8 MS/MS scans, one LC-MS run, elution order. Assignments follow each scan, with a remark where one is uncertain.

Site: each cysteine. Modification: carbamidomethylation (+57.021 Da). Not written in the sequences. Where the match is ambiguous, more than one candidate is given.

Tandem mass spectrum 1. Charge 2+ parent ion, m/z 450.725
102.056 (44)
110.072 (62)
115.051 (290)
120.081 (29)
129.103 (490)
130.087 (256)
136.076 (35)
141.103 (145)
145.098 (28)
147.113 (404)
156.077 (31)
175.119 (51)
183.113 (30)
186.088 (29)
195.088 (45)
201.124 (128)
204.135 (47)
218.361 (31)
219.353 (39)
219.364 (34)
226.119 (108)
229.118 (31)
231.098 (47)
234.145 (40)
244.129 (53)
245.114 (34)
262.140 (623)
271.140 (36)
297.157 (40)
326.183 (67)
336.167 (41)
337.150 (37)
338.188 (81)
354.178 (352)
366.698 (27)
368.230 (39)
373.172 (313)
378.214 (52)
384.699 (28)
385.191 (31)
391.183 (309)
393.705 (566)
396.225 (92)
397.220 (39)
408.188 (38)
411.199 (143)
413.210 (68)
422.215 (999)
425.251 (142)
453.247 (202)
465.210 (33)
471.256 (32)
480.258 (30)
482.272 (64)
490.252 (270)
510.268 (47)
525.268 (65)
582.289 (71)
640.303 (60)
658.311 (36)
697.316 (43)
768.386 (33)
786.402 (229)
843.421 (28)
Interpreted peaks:
102.056  Imm-E
129.103  y1-H2O
130.087  y1-NH3
147.113  y1
244.129  y2-H2O
245.114  y2-NH3
262.140  y2
366.698  y5 2+
373.172  y3-H2O
391.183  y3
411.199  b3
453.247  internal K(gg)VE-H2O
471.256  internal K(gg)VE
482.272  a4
490.252  y4
510.268  b4
Proposed peptide: (pyro)-QGK(gg)VEDK
Probability correct: 0.90
Protein: Toll-interacting protein (TOLLIP, Q9H0E2)

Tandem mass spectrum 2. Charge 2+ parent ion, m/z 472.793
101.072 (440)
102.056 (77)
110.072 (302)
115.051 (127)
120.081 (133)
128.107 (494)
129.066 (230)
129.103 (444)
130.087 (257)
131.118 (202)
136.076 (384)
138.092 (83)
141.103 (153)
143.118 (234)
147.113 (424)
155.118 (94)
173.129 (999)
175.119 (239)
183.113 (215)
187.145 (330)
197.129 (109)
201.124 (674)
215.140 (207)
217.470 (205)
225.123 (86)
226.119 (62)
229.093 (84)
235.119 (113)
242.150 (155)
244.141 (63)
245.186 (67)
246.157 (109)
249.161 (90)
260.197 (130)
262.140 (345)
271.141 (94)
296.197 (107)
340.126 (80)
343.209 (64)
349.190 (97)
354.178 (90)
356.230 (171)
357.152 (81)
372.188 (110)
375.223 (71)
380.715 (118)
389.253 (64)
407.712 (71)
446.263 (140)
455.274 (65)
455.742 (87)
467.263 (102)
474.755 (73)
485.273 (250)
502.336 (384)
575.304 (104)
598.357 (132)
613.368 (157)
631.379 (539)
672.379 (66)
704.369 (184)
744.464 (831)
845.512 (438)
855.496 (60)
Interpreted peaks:
102.056  Imm-E
129.103  y1-H2O
130.087  y1-NH3
147.113  y1
173.129  a2
183.113  b2-H2O
201.124  b2
260.197  y2
296.197  b3-H2O
467.263  internal LEK(gg)-H2O
485.273  internal LEK(gg)
502.336  y3
598.357  internal LEK(gg)L
613.368  y4-H2O
631.379  y4
744.464  y5
845.512  y6
Proposed peptide: VTLEK(gg)LK
Probability correct: 0.98
Protein: Beta-galactosidase (GLB1, P16278)

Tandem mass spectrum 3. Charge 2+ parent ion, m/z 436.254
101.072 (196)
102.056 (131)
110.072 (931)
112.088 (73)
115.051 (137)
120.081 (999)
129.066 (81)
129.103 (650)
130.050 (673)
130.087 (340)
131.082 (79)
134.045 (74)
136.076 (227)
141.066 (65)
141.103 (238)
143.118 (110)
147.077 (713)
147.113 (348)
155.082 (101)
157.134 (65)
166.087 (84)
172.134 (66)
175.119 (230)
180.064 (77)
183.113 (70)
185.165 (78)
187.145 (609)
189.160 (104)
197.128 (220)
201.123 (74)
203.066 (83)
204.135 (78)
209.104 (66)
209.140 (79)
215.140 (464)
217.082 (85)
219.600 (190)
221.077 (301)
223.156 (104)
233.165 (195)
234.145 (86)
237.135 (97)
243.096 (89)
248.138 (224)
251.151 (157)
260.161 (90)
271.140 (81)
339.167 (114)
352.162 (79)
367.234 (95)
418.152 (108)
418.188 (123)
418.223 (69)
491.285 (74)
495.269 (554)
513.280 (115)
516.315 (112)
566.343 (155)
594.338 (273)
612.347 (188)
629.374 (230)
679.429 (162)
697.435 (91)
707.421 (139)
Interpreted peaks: none made
Proposed peptide: unidentified

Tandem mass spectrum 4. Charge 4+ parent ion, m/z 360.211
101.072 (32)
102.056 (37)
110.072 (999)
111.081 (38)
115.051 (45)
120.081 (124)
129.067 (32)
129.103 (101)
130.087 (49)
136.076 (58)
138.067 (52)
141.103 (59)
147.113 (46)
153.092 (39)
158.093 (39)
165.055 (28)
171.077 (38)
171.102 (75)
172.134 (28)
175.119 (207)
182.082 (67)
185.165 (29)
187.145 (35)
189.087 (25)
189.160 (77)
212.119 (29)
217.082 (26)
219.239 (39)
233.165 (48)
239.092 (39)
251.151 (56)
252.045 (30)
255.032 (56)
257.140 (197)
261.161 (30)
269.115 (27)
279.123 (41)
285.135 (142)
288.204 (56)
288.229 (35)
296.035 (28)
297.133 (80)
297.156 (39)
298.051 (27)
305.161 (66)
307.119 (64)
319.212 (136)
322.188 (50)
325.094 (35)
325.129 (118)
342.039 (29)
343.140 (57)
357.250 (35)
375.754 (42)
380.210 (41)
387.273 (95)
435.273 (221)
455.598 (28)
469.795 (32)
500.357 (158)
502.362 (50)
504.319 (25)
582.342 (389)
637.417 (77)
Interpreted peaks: none made
Proposed peptide: unknown

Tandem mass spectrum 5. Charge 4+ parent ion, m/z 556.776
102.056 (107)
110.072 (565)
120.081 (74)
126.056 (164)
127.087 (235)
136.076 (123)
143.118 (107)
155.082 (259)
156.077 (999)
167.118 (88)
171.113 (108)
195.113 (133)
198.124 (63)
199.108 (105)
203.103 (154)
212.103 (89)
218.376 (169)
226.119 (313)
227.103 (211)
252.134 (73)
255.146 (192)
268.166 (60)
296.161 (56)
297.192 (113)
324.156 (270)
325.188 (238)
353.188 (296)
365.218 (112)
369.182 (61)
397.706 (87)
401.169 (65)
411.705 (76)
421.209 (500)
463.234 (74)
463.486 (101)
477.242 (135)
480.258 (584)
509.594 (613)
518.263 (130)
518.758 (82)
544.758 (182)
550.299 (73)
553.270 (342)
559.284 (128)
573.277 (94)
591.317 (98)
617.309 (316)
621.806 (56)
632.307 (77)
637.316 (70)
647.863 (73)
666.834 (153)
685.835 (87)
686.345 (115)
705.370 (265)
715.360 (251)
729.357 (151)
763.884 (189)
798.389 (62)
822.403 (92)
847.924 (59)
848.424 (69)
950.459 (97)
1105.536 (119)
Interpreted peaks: none made
Proposed peptide: none found

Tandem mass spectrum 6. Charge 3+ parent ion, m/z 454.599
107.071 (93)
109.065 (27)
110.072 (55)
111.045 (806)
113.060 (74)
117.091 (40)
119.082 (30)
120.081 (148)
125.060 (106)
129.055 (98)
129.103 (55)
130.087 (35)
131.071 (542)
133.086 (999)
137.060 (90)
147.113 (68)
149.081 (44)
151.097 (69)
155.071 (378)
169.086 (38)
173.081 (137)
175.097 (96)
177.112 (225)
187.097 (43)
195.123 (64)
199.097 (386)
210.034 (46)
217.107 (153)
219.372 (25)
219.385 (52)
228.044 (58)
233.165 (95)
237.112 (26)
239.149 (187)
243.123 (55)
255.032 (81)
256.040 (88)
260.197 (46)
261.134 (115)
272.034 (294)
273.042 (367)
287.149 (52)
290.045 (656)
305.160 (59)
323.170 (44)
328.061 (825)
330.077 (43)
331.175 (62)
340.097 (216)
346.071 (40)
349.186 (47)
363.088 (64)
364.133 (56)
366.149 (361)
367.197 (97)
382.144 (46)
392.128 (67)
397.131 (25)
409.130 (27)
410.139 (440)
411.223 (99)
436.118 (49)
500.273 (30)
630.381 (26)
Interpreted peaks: none made
Proposed peptide: unknown

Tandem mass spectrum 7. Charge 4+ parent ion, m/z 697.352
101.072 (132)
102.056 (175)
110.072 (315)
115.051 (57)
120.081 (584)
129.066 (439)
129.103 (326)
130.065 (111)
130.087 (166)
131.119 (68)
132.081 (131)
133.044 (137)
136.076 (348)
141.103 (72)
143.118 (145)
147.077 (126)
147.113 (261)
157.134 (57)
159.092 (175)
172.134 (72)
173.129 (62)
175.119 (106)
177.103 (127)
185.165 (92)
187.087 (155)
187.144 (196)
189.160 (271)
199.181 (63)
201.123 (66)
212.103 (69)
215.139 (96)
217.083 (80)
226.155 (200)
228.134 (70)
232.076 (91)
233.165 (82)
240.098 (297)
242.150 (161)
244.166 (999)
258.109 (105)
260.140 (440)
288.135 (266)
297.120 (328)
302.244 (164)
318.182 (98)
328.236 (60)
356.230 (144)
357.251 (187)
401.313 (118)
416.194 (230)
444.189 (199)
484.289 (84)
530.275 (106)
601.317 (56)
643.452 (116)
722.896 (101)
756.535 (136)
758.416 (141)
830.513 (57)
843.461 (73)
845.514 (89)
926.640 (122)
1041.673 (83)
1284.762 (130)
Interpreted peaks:
101.072  Imm-Q
102.056  Imm-E
110.072  Imm-H
120.081  Imm-F
129.103  y1-H2O
130.087  y1-NH3
147.113  y1
159.092  Imm-W
226.155  y2-H2O
244.166  y2
260.140  a2
288.135  b2
357.251  y3
484.289  internal K(gg)LQ
530.275  b3
845.514  y7
Proposed peptide: TWK(gg)LQTDSNSWDEHVFELVLPK
Probability correct: 0.90
Protein: Dual E2 ubiquitin-conjugating enzyme/E3 ubiquitin-protein ligase BIRC6 (BIRC6, Q9NR09)

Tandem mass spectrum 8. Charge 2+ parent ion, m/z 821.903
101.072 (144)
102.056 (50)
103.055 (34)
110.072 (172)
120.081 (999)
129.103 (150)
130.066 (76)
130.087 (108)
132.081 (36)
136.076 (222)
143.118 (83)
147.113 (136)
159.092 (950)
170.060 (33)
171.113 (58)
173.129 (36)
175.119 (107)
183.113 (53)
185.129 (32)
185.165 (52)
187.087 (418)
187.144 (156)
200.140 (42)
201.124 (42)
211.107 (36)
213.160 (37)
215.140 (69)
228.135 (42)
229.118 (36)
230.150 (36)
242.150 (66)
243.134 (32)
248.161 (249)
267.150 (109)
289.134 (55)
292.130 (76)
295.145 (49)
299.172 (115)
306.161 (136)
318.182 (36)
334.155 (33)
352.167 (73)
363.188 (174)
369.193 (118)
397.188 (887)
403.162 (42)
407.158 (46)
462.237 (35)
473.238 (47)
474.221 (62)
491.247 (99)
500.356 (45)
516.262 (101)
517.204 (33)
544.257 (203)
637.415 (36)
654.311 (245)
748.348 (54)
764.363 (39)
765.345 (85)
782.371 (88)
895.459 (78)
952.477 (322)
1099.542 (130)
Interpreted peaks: none made
Proposed peptide: unassigned

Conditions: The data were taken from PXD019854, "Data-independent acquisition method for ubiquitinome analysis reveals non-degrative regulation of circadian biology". The origin of the sample is Homo sapiens. Experimental condition: strain: U2OS; material: cells; treatment: MG132 (proteasome inhibitor); dose: 10 µM; time: 4 h; medium: DMEM with 10% fetal bovine serum; extract: diGly (K-ε-GG) antibody enrichment; fraction: pool P2. Enzyme used for proteolysis: trypsin. Setup: Q Exactive, HCD.